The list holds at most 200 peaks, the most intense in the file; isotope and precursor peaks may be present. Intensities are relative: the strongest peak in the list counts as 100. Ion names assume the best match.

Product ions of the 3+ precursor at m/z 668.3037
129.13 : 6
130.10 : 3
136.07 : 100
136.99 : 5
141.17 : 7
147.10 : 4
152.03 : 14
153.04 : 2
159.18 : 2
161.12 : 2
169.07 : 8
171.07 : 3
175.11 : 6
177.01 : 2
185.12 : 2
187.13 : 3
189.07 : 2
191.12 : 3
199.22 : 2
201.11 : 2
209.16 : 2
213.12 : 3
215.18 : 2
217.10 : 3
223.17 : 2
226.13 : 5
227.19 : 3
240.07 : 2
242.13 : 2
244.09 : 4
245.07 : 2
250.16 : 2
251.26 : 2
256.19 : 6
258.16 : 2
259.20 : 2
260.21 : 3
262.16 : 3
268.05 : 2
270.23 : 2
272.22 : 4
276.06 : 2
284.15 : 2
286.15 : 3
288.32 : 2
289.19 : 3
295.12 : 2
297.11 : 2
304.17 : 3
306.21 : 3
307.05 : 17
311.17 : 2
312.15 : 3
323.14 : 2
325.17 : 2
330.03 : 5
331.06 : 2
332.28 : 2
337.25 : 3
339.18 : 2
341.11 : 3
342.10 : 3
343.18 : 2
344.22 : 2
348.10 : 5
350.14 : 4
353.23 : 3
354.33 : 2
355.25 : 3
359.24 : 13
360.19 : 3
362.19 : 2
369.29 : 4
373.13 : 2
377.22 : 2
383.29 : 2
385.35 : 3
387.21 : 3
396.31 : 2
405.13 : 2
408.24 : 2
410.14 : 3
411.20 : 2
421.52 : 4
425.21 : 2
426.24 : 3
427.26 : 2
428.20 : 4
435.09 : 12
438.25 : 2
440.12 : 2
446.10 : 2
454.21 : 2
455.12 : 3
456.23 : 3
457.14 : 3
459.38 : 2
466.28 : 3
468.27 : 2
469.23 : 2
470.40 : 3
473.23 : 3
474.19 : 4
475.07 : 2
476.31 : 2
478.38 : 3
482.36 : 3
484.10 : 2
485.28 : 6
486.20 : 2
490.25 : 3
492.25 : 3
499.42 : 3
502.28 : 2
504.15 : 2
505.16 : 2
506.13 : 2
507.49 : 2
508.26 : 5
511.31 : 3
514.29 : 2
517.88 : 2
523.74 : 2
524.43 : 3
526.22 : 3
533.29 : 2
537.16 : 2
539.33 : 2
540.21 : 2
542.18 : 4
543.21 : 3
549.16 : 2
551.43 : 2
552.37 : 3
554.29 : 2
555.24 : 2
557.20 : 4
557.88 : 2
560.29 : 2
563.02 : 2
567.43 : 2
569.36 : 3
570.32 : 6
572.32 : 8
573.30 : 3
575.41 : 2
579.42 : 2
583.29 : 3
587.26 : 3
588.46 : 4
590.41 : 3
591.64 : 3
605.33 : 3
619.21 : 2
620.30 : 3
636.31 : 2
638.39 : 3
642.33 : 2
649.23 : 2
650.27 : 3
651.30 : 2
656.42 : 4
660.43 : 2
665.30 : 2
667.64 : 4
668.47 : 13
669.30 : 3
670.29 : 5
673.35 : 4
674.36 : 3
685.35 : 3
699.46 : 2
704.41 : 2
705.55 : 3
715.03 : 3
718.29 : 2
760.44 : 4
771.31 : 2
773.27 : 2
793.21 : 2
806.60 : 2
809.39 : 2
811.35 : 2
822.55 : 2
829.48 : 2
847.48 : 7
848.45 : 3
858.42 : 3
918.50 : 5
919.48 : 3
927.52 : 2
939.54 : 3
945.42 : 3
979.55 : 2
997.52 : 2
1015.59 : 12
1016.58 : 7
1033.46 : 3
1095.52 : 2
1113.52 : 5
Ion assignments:
175.11	y1
262.16	y2
359.24	y3
360.19	y3 isotope
492.25	b5
526.22	y4
572.32	y6-H3PO4
583.29	y5
605.33	b6
673.35	y7-H3PO4
704.41	b7
771.31	y7
945.42	y9
1015.59	y11-H3PO4
1113.52	y11
Sequence: TSSESIVSVPASSTSGS[Phospho]PSR (98%)
PTMs: phosphorylation on S17
Calculated monoisotopic mass: 2001.8892 Da
Error: +0.0 ppm
Cleavages seen: 11 of 19
Source protein: Actin-binding LIM protein 2 (Ablim2, Q8BL65)
Residues: 278-297
Species: Mus musculus
Measured neutral mass: 2001.889 Da

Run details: The origin of the sample is Mus musculus. Measured on Orbitrap Fusion Lumos. MS2 resolution: low (0.5 m/z tolerance).